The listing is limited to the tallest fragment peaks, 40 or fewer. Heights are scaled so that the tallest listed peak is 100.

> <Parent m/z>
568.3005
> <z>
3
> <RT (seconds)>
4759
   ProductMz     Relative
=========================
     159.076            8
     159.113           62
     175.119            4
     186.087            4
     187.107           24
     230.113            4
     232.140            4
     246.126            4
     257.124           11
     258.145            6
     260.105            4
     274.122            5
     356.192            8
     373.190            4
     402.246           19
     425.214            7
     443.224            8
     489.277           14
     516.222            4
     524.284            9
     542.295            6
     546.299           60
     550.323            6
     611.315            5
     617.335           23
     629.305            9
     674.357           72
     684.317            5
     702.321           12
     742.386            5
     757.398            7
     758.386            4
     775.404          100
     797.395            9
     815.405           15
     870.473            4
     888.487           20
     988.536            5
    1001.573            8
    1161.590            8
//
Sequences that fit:
1) SVAGQVC[Carbamidomethyl]LITGAGSGLGR	99%
Error: -2.1 ppm; From protein: Retinol dehydrogenase 10 (RDH10, Q8IZV5); Location: 33-50; Species: Homo sapiens; Observed mass: 1701.880 Da
Annotated peaks: y9 (775.40) | y8 (674.36) | a2 (159.11) | y6 (546.30) | b2 (187.11) | y7 (617.34) | y10 (888.49) | y4 (402.25) | b8 (815.41) | y5 (489.28) | b7 (702.32) | int AGQ (257.12) | b6-H2O (524.28) | b8-H2O (797.40) | int TG (159.08) | int VAGQ (356.19) | y11 (1001.57) | b5 (443.22) | b5-H2O (425.21) | y9-H2O (757.40) | b6 (542.30) | b3 (258.15) | b7-H2O (684.32) | int C[Carbamidomethyl]L (274.12) | int VC[Carbamidomethyl] (260.11) | int C[Carbamidomethyl]L-CO (246.13) | y10-H2O (870.47) | y2 (232.14) | int GQ (186.09) | y1 (175.12) | int TGA (230.11) | int VC[Carbamidomethyl]L (373.19)

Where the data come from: This one is from Homo sapiens. Recorded for this sample: material: retinal pigment epithelium, organelle-enriched fraction; clinical group: no AMD (Minnesota Grading System stage 1). Enzyme used for proteolysis: trypsin. MS instrument: Orbitrap Fusion Lumos.